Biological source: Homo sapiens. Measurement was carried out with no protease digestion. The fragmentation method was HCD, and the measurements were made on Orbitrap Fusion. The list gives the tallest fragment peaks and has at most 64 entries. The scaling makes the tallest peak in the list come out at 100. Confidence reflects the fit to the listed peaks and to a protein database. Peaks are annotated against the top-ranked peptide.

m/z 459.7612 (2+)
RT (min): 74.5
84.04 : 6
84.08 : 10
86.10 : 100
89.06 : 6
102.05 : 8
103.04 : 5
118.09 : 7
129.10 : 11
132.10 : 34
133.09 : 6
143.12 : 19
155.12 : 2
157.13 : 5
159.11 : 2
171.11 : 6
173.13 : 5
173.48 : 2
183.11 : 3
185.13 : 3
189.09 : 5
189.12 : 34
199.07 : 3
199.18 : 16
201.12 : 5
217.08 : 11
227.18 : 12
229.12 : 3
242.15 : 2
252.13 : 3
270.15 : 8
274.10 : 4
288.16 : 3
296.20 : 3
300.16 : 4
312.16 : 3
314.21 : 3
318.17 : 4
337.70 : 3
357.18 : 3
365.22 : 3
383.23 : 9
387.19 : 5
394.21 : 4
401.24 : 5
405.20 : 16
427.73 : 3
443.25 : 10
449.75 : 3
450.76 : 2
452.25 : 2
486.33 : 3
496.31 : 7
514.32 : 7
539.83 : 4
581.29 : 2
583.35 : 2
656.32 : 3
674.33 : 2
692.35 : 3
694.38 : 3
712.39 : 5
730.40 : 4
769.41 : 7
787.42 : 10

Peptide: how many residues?
The peptide is 9 residues long.

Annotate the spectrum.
{"y1 +L": 132.10, "y2 +G": 189.12, "y3 +E": 318.17, "y4 +S": 405.20, "y7 +SSI": 692.35, "b2 +IL": 227.18, "b3 +S": 314.21, "b4 +S": 401.24, "b5 +I": 514.32, "b7 +SE": 730.40, "b8 +G": 787.42, "y2-18": 171.11, "y3-18": 300.16, "y4-18": 387.19, "y7-18": 674.33, "b3-18": 296.20, "b4-18": 383.23, "b5-18": 496.31, "b6-18": 583.35, "b7-18": 712.39, "b8-18": 769.41, "a2": 199.18, "a5": 486.33, "precursor-18(2+)": 450.76, "internal LS-28": 173.13, "internal LS-18": 183.11, "internal SE-28": 189.09, "internal SE-18": 199.07, "internal LS": 201.12, "internal SE": 217.08, "internal LSS-18": 270.15, "internal SEG": 274.10, "internal LSS": 288.16, "imm(E-18)": 84.04, "imm(L/I)": 86.10, "imm(E)": 102.05}

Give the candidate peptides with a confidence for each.
ILSSISEGL [near certain, 99%]

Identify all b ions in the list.
b2, b3, b4, b5, b7 and b8.

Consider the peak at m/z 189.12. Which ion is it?
m/z 189.12 is identified as y2, representing the last 2 residues (GL), charge 1+.